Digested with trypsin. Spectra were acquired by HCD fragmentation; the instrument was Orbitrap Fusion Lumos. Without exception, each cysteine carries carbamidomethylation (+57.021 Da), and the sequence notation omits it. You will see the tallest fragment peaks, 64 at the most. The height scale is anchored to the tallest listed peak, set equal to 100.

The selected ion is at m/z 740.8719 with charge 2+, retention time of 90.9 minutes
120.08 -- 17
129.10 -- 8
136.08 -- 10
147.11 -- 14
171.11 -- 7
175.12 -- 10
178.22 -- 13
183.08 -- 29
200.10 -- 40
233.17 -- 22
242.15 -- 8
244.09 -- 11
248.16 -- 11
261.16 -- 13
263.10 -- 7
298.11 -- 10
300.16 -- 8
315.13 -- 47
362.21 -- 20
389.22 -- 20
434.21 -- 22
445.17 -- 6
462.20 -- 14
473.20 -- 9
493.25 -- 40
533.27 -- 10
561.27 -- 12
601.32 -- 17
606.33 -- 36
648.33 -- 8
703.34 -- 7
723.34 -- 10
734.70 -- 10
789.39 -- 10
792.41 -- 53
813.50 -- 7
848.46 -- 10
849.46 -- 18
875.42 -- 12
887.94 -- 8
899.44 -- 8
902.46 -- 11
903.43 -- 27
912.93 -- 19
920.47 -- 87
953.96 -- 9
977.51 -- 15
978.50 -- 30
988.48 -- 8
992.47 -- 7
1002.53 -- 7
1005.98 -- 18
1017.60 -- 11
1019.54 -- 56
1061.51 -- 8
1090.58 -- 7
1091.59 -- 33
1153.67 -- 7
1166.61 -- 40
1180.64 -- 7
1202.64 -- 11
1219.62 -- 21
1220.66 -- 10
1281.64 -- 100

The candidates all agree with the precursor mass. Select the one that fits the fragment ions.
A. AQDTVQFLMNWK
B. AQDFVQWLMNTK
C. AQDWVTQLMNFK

B, i.e. AQDFVQWLMNTK. Matched b and y ions stand at 5 for A, 14 for B and 5 for C.

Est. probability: 99%
Fragment assignments:
1281.64  y10
920.47  y7
1019.54  y8
792.41  y6
315.13  b3
1166.61  y9
200.10  b2
493.25  y4
606.33  y5
183.08  b2-17
903.43  y7-17
120.08  immonium F
147.11  y1
462.20  b4
561.27  b5
244.09  internal-QD
902.46  y7-18
248.16  y2
298.11  b3-17
533.27  a5
988.48  b8
129.10  y1-18
263.10  internal-DF
445.17  b4-17